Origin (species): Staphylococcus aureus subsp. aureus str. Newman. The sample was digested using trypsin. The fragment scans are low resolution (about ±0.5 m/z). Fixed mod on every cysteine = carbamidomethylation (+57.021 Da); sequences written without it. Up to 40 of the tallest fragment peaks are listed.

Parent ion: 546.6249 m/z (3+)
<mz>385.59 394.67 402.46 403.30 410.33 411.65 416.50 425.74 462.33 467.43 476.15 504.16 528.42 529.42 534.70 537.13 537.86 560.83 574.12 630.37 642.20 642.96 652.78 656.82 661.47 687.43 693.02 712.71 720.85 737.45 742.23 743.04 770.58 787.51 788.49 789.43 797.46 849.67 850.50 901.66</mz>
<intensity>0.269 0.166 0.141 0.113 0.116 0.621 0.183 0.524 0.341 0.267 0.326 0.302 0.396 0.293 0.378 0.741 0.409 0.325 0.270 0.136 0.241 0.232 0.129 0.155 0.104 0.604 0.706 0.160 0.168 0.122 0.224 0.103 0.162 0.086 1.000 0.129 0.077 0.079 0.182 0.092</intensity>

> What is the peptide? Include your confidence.
HK(+8)QGDYITGTFQVK(+8)
Assignment confidence: 0.99

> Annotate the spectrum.
630.37: y5
687.43: y6 +G
788.49: y7 +T
394.67: y7^2+
901.66: y8 +I
737.45: b6
850.50: b7 +I
425.74: b7^2+
476.15: b8^2+ +T
693.02: b12^2+
462.33: b12^3+
467.43: b8-H2O^2+
789.43: y7 13C